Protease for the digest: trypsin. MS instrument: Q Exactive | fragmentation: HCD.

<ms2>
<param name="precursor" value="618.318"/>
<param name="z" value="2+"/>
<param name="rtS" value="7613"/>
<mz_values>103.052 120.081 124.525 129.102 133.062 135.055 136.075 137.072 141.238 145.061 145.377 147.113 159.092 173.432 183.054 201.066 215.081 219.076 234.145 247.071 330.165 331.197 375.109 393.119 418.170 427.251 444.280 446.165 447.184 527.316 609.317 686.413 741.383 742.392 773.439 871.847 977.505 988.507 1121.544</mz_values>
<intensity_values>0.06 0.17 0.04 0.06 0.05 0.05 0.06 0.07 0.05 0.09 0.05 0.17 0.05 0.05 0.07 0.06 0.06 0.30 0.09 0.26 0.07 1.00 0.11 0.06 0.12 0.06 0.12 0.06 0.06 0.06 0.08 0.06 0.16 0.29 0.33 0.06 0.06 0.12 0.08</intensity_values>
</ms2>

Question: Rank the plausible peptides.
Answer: SGNGFSLEIPSK - very strong, 99%

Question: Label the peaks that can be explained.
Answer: 331.20 = y3+ | 773.44 = y7+ | 120.08 = immonium F | 147.11 = y1+ | 444.28 = y4+ | 234.15 = y2+ | 145.06 = b2+ | 609.32 = p-H2O++ | 330.17 = int(SLE) | 446.17 = b5-NH3+ | 129.10 = y1-H2O+ | 686.41 = y6+ | 427.25 = y4-NH3+